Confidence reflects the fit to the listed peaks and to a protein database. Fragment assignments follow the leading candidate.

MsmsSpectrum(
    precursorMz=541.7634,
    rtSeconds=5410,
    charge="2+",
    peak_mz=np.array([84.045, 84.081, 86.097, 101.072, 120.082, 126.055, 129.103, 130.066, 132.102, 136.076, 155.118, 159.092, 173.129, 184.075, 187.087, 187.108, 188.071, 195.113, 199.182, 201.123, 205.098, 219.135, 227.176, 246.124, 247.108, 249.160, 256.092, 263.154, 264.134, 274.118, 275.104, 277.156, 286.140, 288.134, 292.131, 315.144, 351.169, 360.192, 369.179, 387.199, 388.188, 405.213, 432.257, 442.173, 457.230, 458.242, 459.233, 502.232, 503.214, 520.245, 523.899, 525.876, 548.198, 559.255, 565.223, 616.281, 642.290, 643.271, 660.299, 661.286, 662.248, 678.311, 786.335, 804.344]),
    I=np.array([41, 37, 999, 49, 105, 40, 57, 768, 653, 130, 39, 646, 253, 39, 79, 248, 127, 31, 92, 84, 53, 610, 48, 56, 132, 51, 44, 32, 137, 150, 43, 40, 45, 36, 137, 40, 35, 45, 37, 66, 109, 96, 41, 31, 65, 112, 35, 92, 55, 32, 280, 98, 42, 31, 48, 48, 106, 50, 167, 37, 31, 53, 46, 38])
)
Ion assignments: y1 +L 132.10, y2 +S 219.14, b2 +QY 292.13, b3 +L 405.21, b4 +D 520.25, b6 +GT 678.31, y2-H2O 201.12, b2-H2O 274.12, b2-NH3 275.10, b3-NH3 388.19, b4-H2O 502.23, b4-NH3 503.21, b5-H2O 559.26, b6-H2O 660.30, b6-NH3 661.29, a1 101.07, a2 264.13, internal YL-CO 249.16, internal YL 277.16, internal LDG 286.14, internal TW 288.13, Q-NH3 immonium 84.05, L/I immonium 86.10, Y immonium 136.08, W immonium 159.09
Sequence: QYLDGTWSL
P(correct): 99%
Formula: C50H71N11O16; Calculated monoisotopic mass: 1081.5080 Da; Intensity explained: 56%; Backbone bonds with an ion: 6 of 8; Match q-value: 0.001; Taxon: Homo sapiens

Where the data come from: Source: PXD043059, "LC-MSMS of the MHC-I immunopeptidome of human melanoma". Derived from Homo sapiens. Sample conditions: extract: MHC class I immunoprecipitated peptides. The workflow contained no protease digestion step. Instrument for these spectra: orbitrap.